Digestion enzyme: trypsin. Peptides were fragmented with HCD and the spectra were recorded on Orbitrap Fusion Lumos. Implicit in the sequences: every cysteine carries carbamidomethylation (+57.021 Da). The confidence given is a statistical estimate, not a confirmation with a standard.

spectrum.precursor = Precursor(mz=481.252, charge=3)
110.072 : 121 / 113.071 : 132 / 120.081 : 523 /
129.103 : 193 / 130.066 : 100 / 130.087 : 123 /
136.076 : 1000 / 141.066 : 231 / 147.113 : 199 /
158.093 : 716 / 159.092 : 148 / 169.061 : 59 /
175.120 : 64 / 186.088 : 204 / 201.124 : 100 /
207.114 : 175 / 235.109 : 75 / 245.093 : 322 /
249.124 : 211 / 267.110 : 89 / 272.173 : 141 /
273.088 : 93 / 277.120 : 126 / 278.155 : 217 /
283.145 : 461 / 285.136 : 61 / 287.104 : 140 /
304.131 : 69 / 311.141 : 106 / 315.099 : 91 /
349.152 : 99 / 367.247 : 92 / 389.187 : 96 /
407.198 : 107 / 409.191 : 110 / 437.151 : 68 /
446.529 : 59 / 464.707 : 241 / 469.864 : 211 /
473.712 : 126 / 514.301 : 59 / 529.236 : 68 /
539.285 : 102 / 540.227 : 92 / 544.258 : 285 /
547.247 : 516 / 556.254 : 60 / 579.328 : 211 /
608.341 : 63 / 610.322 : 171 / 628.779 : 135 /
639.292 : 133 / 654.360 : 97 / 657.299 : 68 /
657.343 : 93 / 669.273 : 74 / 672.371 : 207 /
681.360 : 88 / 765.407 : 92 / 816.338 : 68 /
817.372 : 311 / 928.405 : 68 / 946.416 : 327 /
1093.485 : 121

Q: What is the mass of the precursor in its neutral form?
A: 1440.734 Da = 3 × (m/z − 1.00728).

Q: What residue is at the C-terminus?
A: Arginine (R).

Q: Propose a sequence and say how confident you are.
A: HFAEATIGTIEPR, firm, 99%

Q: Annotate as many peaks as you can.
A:
158.093  y1-NH3
120.081  imm(F)
672.371  y6
272.173  y2
639.292  b6-H2O
110.072  imm(H)
654.360  y6-H2O
657.299  b6
175.120  y1
285.136  b2
556.254  b5
514.301  y4
Likely interfering peptide: NAYFECIHEMK (3+, m/z 481.21): y1 147.113, b2 186.088, y2 278.155, b3 349.152, y3 407.198, y4 544.258, y5 657.343, y6 817.372, y7 946.416, y8 1093.485